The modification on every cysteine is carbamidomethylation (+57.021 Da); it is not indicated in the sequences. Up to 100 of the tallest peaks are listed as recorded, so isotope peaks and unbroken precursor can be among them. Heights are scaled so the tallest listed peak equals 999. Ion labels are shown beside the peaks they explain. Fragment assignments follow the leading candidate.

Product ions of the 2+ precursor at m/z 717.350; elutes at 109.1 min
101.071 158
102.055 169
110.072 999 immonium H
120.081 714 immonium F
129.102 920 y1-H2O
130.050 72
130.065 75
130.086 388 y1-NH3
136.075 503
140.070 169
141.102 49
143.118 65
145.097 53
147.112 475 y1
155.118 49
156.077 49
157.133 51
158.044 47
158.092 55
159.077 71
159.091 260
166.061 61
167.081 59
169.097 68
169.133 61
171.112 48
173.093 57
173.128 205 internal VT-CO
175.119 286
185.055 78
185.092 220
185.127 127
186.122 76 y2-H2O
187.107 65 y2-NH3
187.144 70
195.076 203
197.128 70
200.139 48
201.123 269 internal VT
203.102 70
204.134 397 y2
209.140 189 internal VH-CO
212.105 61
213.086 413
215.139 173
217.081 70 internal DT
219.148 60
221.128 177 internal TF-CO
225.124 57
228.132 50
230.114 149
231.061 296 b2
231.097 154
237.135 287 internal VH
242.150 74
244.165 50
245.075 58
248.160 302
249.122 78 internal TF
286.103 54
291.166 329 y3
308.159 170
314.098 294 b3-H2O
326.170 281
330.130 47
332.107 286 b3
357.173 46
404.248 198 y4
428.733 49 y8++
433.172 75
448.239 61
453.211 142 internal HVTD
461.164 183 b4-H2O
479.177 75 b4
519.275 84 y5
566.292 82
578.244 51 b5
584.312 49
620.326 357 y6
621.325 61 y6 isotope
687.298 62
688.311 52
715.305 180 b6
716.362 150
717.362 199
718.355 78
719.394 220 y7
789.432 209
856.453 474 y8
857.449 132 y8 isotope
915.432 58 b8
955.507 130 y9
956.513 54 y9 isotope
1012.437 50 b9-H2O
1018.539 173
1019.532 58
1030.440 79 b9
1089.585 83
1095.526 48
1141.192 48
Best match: N[+0.9840]DTFVHVTDLSGK (99%)
PTMs: deamidation on N1 | Chemical formula: C62H96N16O23 | Theoretical neutral mass: 1432.6834 Da | Cleavages seen: 11 of 12 | Organism: Homo sapiens | Measured neutral mass: 1432.685 Da | Order not fixed by the main ion series: N1-D2

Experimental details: Source organism: Homo sapiens. Conditions of this sample: material: colon mucosa biopsy (sigmoid); clinical group: ulcerative colitis (non-inflamed tissue); method: nanoLC C18, Q Exactive Plus, positive DDA, label-free. Fragmentation = HCD.